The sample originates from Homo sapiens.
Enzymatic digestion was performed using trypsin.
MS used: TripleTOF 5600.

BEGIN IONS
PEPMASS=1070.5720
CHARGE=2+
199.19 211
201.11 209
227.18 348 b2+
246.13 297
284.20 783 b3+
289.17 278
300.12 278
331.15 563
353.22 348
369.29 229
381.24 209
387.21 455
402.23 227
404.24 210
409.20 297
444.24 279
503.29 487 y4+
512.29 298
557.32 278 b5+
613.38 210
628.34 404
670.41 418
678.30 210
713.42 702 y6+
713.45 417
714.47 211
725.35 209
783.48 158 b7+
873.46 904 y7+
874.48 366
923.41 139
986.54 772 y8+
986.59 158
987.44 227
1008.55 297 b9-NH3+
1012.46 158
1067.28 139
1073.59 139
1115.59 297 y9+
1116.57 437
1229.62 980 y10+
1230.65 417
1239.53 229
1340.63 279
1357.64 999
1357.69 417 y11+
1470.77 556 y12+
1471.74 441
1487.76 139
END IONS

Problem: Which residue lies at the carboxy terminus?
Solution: Arginine (R)

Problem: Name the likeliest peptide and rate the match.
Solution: ILGLC[Carbamidomethyl]LLQNELC[Carbamidomethyl]PITLNR - confident, 99%